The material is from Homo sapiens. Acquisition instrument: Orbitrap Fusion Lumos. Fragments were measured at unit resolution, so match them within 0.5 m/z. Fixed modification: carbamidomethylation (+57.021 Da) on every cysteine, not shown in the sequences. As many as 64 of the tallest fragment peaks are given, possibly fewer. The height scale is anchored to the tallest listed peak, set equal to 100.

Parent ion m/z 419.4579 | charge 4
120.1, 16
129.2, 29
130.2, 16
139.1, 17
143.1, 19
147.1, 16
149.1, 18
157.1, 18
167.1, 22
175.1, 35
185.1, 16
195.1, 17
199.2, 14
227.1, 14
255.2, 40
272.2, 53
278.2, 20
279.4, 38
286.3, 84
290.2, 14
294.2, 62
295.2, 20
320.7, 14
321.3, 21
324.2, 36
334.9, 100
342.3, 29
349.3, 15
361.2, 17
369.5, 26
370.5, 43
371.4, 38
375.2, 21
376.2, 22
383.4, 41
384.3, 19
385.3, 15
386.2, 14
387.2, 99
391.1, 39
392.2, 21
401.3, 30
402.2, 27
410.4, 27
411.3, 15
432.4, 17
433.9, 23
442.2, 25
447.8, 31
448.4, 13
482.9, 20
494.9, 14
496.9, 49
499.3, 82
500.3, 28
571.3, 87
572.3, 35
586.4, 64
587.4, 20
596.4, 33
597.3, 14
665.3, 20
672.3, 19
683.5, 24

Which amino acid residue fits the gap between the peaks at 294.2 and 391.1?
It works out to 96.9, which fits proline (P) (residue mass 97.1).

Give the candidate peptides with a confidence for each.
RHPPT(ph)PPEPSGGLPR
Estimated confidence: 0.98

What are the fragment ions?
mz,ion
175.1,y1
272.2,y2
385.3,y3
442.2,y4
499.3,y5
586.4,y6
683.5,y7
342.3,y7^2
294.2,b2
391.1,b3
432.4,b7^2
496.9,b8^2
157.1,y1-H2O
571.3,b5-H3PO4
286.3,b5-H3PO4^2
334.9,b6-H3PO4^2
383.4,b7-H3PO4^2
447.8,b8-H3PO4^2
129.2,a1
500.3,y5+i
572.3,b5-H3PO4+i
587.4,y6+i

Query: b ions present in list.
b2, b3, b7 and b8.

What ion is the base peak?
The signal at m/z 334.9 corresponds to b6-H3PO4^2, namely the first 6 residues (RHPPTP), charge 2+ after loss of phosphoric acid.